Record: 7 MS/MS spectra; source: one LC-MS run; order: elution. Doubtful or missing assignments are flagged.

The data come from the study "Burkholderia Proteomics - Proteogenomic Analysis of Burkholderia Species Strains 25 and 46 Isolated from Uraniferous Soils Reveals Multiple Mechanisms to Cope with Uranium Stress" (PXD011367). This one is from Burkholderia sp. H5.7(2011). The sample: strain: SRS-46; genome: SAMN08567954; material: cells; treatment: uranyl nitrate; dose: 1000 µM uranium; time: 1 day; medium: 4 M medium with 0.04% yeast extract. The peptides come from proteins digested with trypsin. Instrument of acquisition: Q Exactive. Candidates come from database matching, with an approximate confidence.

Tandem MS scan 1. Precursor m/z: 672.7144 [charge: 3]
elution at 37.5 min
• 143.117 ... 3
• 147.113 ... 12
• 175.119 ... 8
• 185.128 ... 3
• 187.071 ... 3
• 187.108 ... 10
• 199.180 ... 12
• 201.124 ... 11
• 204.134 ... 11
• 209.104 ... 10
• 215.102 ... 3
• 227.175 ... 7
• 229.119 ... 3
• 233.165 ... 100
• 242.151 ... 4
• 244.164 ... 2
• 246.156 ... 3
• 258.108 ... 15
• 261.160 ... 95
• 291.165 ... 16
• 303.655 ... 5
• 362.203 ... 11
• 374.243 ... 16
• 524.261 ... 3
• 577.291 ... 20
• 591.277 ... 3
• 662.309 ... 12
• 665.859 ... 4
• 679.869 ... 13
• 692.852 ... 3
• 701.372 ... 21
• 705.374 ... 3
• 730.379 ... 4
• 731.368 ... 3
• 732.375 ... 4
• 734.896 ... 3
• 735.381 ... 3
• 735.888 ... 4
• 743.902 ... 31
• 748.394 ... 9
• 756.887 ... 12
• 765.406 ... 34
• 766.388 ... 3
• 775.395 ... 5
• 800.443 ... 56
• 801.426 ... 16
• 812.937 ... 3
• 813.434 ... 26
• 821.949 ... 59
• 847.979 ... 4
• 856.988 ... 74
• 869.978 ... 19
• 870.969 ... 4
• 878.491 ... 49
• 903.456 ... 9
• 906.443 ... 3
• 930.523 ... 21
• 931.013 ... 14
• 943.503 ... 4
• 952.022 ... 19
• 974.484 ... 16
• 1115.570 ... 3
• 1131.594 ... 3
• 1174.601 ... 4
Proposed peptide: IFILQARPETVK[Carbamyl]SQASGK
Probability: 90%
Other candidates: nothing close
PTMs: carbamylation on K12 | Matched intensity: 62% | Order not shown by the fragments: P8-V11, S13-Q14
Assigned peaks:
• 143.117 ... 3 (?)
• 147.113 ... 12 (y1)
• 175.119 ... 8 (?)
• 185.128 ... 3 (?)
• 187.071 ... 3 (?)
• 187.108 ... 10 (y2-NH3)
• 199.180 ... 12 (int(IL-CO))
• 201.124 ... 11 (int(TV))
• 204.134 ... 11 (y2)
• 209.104 ... 10 (?)
• 215.102 ... 3 (?)
• 227.175 ... 7 (int(IL))
• 229.119 ... 3 (?)
• 233.165 ... 100 (a2)
• 242.151 ... 4 (int(LQ))
• 244.164 ... 2 (?)
• 246.156 ... 3 (?)
• 258.108 ... 15 (?)
• 261.160 ... 95 (b2)
• 291.165 ... 16 (y3)
• 303.655 ... 5 (?)
• 362.203 ... 11 (y4)
• 374.243 ... 16 (b3)
• 524.261 ... 3 (?)
• 577.291 ... 20 (y6)
• 591.277 ... 3 (?)
• 662.309 ... 12 (?)
• 665.859 ... 4 (y12^2+)
• 679.869 ... 13 (?)
• 692.852 ... 3 (y13-NH3^2+)
• 701.372 ... 21 (y13^2+)
• 705.374 ... 3 (?)
• 730.379 ... 4 (y7-H2O)
• 731.368 ... 3 (y7-NH3)
• 732.375 ... 4 (?)
• 734.896 ... 3 (?)
• 735.381 ... 3 (?)
• 735.888 ... 4 (?)
• 743.902 ... 31 (?)
• 748.394 ... 9 (y7)
• 756.887 ... 12 (y14-NH3^2+)
• 765.406 ... 34 (y14^2+)
• 766.388 ... 3 (?)
• 775.395 ... 5 (?)
• 800.443 ... 56 (?)
• 801.426 ... 16 (?)
• 812.937 ... 3 (y15-H2O^2+)
• 813.434 ... 26 (y15-NH3^2+)
• 821.949 ... 59 (y15^2+)
• 847.979 ... 4 (?)
• 856.988 ... 74 (?)
• 869.978 ... 19 (y16-NH3^2+)
• 870.969 ... 4 (?)
• 878.491 ... 49 (y16^2+)
• 903.456 ... 9 (?)
• 906.443 ... 3 (?)
• 930.523 ... 21 (?)
• 931.013 ... 14 (?)
• 943.503 ... 4 (y17-NH3^2+)
• 952.022 ... 19 (y17^2+)
• 974.484 ... 16 (?)
• 1115.570 ... 3 (?)
• 1131.594 ... 3 (?)
• 1174.601 ... 4 (y11)

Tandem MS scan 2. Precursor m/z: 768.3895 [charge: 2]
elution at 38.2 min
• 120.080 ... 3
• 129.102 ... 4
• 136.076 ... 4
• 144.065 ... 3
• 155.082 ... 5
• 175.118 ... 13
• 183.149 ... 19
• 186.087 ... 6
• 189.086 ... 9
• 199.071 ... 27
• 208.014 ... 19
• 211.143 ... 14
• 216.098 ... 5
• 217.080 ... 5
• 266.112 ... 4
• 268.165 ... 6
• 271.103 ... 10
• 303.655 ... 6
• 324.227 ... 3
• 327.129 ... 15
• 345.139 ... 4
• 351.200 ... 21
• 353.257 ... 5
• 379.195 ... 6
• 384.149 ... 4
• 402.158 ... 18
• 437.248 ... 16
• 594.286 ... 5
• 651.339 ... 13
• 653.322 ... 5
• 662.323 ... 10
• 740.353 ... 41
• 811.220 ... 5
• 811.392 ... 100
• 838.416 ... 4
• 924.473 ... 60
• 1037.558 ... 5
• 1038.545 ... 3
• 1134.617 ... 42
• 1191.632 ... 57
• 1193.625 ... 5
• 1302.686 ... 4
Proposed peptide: no confident match

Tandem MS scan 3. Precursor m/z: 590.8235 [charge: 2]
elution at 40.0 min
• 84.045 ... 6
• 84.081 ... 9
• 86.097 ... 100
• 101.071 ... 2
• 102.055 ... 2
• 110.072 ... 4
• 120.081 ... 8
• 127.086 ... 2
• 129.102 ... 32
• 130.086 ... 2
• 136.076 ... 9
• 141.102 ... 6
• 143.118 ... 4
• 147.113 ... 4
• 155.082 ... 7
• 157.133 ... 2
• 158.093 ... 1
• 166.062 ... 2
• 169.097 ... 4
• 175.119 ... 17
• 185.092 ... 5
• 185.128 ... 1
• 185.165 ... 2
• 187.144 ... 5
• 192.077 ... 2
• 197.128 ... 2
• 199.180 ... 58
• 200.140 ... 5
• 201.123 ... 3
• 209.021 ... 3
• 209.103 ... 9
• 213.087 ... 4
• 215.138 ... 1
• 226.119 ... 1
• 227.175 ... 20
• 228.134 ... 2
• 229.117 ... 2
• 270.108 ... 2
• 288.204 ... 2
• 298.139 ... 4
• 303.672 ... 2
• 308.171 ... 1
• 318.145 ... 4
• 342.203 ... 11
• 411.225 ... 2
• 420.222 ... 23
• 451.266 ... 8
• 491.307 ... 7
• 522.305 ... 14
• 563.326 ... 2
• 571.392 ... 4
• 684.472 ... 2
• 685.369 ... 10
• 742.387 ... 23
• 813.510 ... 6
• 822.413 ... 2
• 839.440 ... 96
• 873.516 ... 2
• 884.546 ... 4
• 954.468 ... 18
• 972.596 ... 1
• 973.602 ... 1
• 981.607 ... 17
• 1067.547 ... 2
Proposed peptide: no reliable match

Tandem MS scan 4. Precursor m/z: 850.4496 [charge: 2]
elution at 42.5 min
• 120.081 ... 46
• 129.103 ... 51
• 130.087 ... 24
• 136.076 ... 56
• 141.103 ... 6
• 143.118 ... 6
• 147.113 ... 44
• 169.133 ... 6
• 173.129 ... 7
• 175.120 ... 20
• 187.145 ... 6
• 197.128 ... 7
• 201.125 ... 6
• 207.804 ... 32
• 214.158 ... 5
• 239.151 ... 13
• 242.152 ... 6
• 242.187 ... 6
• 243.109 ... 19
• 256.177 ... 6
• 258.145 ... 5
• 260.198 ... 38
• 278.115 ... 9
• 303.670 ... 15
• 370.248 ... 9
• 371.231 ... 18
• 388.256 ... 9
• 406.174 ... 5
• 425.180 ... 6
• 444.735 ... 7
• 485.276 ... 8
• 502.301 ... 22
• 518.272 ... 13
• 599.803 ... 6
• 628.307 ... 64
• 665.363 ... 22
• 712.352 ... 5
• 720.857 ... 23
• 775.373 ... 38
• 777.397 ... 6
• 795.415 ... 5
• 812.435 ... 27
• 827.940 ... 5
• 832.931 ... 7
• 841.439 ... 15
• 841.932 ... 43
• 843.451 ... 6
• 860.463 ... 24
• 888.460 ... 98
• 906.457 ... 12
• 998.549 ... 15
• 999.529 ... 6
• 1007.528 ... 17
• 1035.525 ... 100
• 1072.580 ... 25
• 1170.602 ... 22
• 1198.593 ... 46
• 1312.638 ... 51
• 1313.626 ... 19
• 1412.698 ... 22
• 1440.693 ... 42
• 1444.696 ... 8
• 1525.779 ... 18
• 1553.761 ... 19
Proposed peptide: unassigned

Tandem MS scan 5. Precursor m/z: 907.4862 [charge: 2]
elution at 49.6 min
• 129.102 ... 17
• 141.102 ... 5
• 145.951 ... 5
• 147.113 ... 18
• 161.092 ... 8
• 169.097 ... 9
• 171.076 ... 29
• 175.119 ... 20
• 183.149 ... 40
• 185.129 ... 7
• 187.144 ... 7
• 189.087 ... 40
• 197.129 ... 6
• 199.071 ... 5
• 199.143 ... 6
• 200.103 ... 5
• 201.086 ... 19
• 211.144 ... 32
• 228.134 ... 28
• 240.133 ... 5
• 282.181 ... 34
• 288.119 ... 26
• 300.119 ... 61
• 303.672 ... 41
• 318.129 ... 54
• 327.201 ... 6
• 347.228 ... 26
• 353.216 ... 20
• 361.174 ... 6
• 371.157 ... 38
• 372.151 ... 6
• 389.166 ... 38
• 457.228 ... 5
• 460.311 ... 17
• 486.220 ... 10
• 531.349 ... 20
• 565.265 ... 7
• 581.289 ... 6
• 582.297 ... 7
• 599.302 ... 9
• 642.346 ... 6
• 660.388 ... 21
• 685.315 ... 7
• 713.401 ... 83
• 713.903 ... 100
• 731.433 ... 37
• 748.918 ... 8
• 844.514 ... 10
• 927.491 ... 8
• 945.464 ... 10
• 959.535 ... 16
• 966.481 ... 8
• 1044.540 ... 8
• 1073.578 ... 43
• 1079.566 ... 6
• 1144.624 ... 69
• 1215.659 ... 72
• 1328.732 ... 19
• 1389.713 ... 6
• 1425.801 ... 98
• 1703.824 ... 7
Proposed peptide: unassigned

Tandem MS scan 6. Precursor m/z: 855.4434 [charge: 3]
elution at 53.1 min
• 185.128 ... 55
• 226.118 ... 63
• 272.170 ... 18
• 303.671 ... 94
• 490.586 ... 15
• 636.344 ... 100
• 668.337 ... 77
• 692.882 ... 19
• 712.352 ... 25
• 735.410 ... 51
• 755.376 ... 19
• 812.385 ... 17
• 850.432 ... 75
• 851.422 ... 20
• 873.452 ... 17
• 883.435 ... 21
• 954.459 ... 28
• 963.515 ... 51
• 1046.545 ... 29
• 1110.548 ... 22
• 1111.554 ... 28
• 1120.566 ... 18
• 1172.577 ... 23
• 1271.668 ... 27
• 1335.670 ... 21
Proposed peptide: ALVDLDQATLTSPQM[Oxidation]LDVFNTVR at M+1
Probability: 85%
Other candidates: nothing close
PTMs: oxidation on M15 | Matched intensity: 63% | Order not shown by the fragments: A1-L2, V3-Q7, A8-S12, P13-Q14, F19-R23
Assigned peaks:
• 185.128 ... 55 (b2)
• 226.118 ... 63 (int(PQ))
• 272.170 ... 18 (?)
• 303.671 ... 94 (?)
• 490.586 ... 15 (?)
• 636.344 ... 100 (y5)
• 668.337 ... 77 (y11^2+)
• 692.882 ... 19 (?)
• 712.352 ... 25 (?)
• 735.410 ... 51 (y6)
• 755.376 ... 19 (b7)
• 812.385 ... 17 (?)
• 850.432 ... 75 (y7)
• 851.422 ... 20 (?)
• 873.452 ... 17 (?)
• 883.435 ... 21 (?)
• 954.459 ... 28 (?)
• 963.515 ... 51 (y8)
• 1046.545 ... 29 (?)
• 1110.548 ... 22 (y9)
• 1111.554 ... 28 (y9 13C)
• 1120.566 ... 18 (?)
• 1172.577 ... 23 (?)
• 1271.668 ... 27 (y11-CH4SO)
• 1335.670 ... 21 (y11)

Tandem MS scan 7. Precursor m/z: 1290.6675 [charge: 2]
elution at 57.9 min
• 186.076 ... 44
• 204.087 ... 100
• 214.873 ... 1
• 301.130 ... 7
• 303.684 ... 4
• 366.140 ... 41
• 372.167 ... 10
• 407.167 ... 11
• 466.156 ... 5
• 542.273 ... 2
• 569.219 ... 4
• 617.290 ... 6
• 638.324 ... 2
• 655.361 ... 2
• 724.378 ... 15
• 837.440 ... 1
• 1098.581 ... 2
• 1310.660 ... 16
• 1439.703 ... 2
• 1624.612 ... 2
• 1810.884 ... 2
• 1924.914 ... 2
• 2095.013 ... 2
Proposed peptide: NWAIGLNGTTLQPDNFLPFFGTR at M+1
Probability: 70%
Other candidates: NWAIGLN[Deamidated]GTTLQPDNFLPFFGTR, 10%; NWAIGLNGTTLQ[Deamidated]PDNFLPFFGTR, 10%
Assigned peaks for the first candidate:
• 186.076 ... 44 (?)
• 204.087 ... 100 (?)
• 214.873 ... 1 (?)
• 301.130 ... 7 (b2)
• 303.684 ... 4 (?)
• 366.140 ... 41 (?)
• 372.167 ... 10 (b3)
• 407.167 ... 11 (?)
• 466.156 ... 5 (?)
• 542.273 ... 2 (b5)
• 569.219 ... 4 (?)
• 617.290 ... 6 (?)
• 638.324 ... 2 (b6-NH3)
• 655.361 ... 2 (b6)
• 724.378 ... 15 (y6)
• 837.440 ... 1 (?)
• 1098.581 ... 2 (y9)
• 1310.660 ... 16 (y11)
• 1439.703 ... 2 (?)
• 1624.612 ... 2 (?)
• 1810.884 ... 2 (?)
• 1924.914 ... 2 (?)
• 2095.013 ... 2 (?)